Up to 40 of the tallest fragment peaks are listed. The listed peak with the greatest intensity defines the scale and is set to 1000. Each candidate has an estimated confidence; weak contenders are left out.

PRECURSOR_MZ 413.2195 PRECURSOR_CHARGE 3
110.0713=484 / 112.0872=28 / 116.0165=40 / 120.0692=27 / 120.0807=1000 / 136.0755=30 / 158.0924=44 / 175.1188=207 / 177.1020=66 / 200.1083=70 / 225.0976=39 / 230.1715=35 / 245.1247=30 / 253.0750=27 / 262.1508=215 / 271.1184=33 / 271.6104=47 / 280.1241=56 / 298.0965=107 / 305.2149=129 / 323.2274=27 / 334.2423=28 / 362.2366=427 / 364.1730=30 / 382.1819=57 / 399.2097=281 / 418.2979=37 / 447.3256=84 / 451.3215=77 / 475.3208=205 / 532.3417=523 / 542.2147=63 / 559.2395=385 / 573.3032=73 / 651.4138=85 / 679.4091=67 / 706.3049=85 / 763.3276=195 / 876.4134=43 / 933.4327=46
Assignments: {"175.12": "y(1) +R", "262.15": "y(2) +S", "399.21": "y(3) +H", "200.11": "y(3)(2+)", "559.24": "y(4) +C(+57.02)", "280.12": "y(4)(2+)", "706.30": "y(5) +F", "763.33": "y(6) +G", "876.41": "y(7) +L", "362.24": "b(1) +(+304.21)-G", "475.32": "b(2) +L", "532.34": "b(3) +G", "679.41": "b(4) +F", "158.09": "y(1)-NH3", "245.12": "y(2)-NH3", "382.18": "y(3)-NH3", "542.21": "y(4)-NH3", "271.12": "y(4)-H2O(2+)", "271.61": "y(4)-NH3(2+)", "334.24": "a(1)", "447.33": "a(2)", "651.41": "a(4)", "225.10": "internal-HS", "298.10": "internal-C(+57.02)H", "110.07": "immonium H", "112.09": "immonium R-NH3", "120.08": "immonium F", "305.21": "tag ion"}
Rank 1: (+304.21)-GLGFC(+57.02)HSR
Confidence: 99%
Modifications: a TMTpro tag on the N-terminus and carbamidomethylation on C5
Formula: C47[13C]7H85N15[15N]2O14S
Monoisotopic mass: 1236.6358 Da
Precursor error: +0.7 ppm
Explained intensity: 91%
Backbone bonds with an ion: 7 of 7
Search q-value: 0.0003
Source protein: Cyclin-dependent kinase 5 (CDK5, Q00535)
Position in protein: 113-120
Species: Homo sapiens
Observed mass: 1236.637 Da
Stretches of unproven order: none

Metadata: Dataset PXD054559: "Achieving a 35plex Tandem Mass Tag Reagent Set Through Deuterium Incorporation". This one is from Homo sapiens. The proteins had been digested by trypsin. Spectra were acquired by HCD fragmentation.